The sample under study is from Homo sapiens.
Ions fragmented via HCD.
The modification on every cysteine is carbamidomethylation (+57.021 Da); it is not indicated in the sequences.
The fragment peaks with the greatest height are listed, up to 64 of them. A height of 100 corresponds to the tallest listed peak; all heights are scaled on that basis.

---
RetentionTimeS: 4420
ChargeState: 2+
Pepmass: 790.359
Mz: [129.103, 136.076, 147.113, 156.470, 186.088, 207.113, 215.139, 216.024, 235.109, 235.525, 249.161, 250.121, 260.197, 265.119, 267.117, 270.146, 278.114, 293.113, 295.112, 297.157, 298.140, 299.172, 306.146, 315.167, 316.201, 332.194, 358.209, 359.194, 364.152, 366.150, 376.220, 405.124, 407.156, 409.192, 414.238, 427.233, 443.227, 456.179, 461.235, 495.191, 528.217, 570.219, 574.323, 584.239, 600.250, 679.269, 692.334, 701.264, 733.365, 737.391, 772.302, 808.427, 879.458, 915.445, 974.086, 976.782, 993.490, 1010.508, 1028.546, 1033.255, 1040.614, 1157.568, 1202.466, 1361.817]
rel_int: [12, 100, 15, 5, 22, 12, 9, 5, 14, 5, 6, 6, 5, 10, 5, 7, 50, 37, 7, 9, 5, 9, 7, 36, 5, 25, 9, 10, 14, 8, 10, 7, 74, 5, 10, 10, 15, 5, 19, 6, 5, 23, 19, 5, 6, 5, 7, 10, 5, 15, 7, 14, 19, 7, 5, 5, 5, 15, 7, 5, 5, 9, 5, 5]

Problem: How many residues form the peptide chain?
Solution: It contains 13 residues.

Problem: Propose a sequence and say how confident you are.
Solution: [Carbamyl]-AYEYMAAYIENAK
Reliability: high

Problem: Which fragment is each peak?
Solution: 129.103 = y(1)-18, 136.076 = imm Y, 147.113 = y(1), 186.088 = int. NA, 207.113 = int. AY-28, 235.109 = int. AY, 250.121 = a(2), 265.119 = int. YE-28, 267.117 = int. YM-28, 278.114 = b(2), 293.113 = int. YE, 295.112 = int. YM, 306.146 = int. AAY, 315.167 = y(3)-17, 332.194 = y(3), 366.150 = int. YMA, 407.156 = b(3), 443.227 = y(4)-18, 456.179 = int. YEY, 461.235 = y(4), 495.191 = int. EYMA, 570.219 = b(4), 574.323 = y(5), 701.264 = b(5), 737.391 = y(6), 772.302 = b(6), 808.427 = y(7), 879.458 = y(8), 993.490 = y(9)-17, 1010.508 = y(9)

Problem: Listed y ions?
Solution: y1, y3, y4, y5, y6, y7, y8 and y9.